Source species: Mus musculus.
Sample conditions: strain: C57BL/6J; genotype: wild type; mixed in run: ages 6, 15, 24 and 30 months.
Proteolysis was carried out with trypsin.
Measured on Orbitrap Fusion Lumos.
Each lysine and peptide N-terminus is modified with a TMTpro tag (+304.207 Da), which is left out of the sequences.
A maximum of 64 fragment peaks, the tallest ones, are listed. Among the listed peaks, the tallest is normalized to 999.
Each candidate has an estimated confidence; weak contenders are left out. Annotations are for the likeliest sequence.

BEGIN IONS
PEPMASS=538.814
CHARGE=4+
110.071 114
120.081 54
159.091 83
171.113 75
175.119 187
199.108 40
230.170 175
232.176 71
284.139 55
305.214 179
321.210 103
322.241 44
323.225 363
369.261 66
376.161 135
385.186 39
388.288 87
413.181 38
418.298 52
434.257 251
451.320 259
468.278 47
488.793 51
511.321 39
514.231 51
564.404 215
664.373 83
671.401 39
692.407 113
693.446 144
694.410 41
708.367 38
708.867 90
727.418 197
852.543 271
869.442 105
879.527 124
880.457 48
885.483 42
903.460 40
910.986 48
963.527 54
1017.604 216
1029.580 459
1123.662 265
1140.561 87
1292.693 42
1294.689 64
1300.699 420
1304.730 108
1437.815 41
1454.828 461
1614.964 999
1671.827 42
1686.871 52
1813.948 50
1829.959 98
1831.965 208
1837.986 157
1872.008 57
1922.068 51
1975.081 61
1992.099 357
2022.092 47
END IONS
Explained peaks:
120.081  imm(F)
159.091  imm(W)
175.119  y1
305.214  whole tag
369.261  b1^2
376.161  y2-NH3
664.373  b7^2
708.367  y9^2
852.543  b2
1029.580  y5
1123.662  b5
1300.699  y8
Putative peptide: KDGVDFGKW[+31.9898]R - strong
PTMs: dioxidation on W9
Chemical formula: C79[13C]21H157N19[15N]6O26
Calculated monoisotopic mass: 2151.2258 Da
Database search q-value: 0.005
Measured neutral mass: 2151.227 Da
Order taken from the database: G3-D5, F6-G7, K8-W9